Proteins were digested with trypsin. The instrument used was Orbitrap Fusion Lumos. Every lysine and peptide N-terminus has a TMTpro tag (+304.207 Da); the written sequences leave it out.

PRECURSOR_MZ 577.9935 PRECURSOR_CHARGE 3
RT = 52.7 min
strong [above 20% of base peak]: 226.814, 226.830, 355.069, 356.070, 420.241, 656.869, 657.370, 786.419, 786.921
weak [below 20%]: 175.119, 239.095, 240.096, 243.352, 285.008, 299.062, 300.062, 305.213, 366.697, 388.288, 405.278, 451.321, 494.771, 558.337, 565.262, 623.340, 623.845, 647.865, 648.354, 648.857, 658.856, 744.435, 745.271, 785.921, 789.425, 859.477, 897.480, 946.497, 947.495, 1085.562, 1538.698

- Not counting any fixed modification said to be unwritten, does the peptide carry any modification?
  No, none.

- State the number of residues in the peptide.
  13 residues long.

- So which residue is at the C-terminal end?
  R, that is, arginine.

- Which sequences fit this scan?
  - DPLRSDSVAALQR (confidence 0.99)

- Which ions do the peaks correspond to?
  656.87 y12 2+; 657.37 y12 2+ 13C; 420.24 b1; 175.12 y1; 744.44 y7; 658.86 b10 2+; 623.85 b9 2+ 13C; 648.86 y12-NH3 2+ 13C; 647.87 y12-H2O 2+; 1085.56 y10-NH3; 623.34 b9 2+; 947.50 y9 13C; 946.50 y9; 558.34 y5; 648.35 y12-NH3 2+; 494.77 b6 2+; 305.21 cleaved tag

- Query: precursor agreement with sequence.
  We calculate m/z 577.9939, so the error is -0.8 ppm.

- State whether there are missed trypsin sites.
  1, after R4.

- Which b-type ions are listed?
  b1, b6, b9 and b10.

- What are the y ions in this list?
  y1, y5, y7, y9 and y12.